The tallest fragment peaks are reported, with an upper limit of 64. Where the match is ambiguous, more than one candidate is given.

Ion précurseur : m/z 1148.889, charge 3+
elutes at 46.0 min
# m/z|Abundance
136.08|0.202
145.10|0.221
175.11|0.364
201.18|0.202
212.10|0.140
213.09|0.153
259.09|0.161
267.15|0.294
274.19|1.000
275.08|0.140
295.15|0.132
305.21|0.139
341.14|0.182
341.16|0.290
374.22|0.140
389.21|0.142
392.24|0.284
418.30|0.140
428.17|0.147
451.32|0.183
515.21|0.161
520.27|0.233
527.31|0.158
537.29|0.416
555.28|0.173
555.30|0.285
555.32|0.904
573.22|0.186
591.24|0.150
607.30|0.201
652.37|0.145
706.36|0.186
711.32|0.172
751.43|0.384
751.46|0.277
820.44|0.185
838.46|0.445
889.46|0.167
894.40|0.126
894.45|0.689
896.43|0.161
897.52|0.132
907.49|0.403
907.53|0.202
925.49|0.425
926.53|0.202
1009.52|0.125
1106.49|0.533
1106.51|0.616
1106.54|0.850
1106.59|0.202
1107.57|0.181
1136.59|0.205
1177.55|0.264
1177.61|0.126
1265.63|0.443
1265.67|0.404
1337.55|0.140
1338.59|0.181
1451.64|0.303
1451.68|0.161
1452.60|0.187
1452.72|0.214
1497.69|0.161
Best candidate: [iTRAQ8plex]-SYPVSSPNEYSLFFANC[Carbamidomethyl]APDTSVSMDVR
Chance of being right: 99%
Mods: an iTRAQ 8-plex tag on the N-terminus and carbamidomethylation on C17 | Elemental formula: C144[13C]7H226N37[15N]O50S2 | Calculated mass: 3443.5957 Da | Bond coverage: 14 of 27 | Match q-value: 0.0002 | Order not shown by the fragments: P7-N8, Y10-A15, N16-C17, P19-S22, V23-M25, V27-R28
Peak labels: y2 +VR (274.19), y3 +D (389.21), y6 +VSM (706.36), y10 (1106.51), y11 +A (1177.55), y13 +NC[Carbamidomethyl] (1451.64), b1 +[iTRAQ8plex]-S (392.24), b2 +Y (555.30), b3 +P (652.37), b4 +V (751.43), b5 +S (838.46), b6 +S (925.49), b8 +PN (1136.59), b9 +E (1265.63), y24-H2O 2+ (1338.59), b2-H2O (537.29), b5-H2O (820.44), b6-H2O (907.49), b11-H2O (1497.69), a2 (527.31), internal-PNEYS (591.24), Y immonium (136.08), cleaved tag (305.21)

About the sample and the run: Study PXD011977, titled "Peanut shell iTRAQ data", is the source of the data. Biological source: Arachis hypogaea. Recorded for this sample: run type: fraction series; material: shell; extract: high-pH reversed-phase peptide fraction; itraq channels: mixed treatment conditions. Cleavage enzyme: trypsin. The instrument was TripleTOF 5600.